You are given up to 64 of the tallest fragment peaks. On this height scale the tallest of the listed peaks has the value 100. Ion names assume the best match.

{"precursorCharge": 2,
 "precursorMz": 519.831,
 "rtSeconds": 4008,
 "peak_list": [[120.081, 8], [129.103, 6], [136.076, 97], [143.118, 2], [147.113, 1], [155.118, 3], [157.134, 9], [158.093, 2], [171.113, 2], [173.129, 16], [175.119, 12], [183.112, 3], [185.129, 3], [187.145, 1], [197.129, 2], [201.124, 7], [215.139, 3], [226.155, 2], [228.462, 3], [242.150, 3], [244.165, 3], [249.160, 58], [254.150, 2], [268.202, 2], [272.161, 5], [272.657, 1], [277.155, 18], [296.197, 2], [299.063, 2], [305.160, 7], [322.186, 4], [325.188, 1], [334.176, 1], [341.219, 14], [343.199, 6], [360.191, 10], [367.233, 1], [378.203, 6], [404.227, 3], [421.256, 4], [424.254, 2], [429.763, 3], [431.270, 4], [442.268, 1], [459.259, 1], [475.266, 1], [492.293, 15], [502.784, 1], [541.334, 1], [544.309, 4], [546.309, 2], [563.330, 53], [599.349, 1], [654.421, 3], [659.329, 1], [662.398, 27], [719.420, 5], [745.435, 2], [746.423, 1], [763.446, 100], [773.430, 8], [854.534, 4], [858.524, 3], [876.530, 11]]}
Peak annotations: 147.113 (y1) | 244.165 (y2) | 341.219 (y3) | 541.334 (y5) | 654.421 (y6) | 854.534 (y8) | 185.129 (b2) | 272.161 (b3) | 129.103 (y1-18) | 226.155 (y2-18) | 254.150 (b3-18) | 367.233 (b4-18) | 157.134 (a2)
Proposed peptide: ALSLLSLPPK
Chance of being right: 90%
PTMs: none | Theoretical neutral mass: 1037.6485 Da | Explained intensity: 9% | Bonds covered: 7 of 9 | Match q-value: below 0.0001 | Species: Homo sapiens | Measured neutral mass: 1037.647 Da
Looks chimeric with: YLTVAAVFR, 2+, precursor 520.30. Ions: 175.119 (y1) | 277.155 (b2) | 322.186 (y2) | 378.203 (b3) | 421.256 (y3) | 492.293 (y4) | 563.330 (y5) | 662.398 (y6) | 763.446 (y7) | 876.530 (y8)

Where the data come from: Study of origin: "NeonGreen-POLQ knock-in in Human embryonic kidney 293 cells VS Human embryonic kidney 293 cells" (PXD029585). This one is from Homo sapiens. Sample details: strain: HEK-293T; material: nuclear extract; extract: mNeonGreen-Trap immunoprecipitation. Proteins were cut into peptides with trypsin. The instrument was Orbitrap Exploris 480, and the fragmentation method was HCD.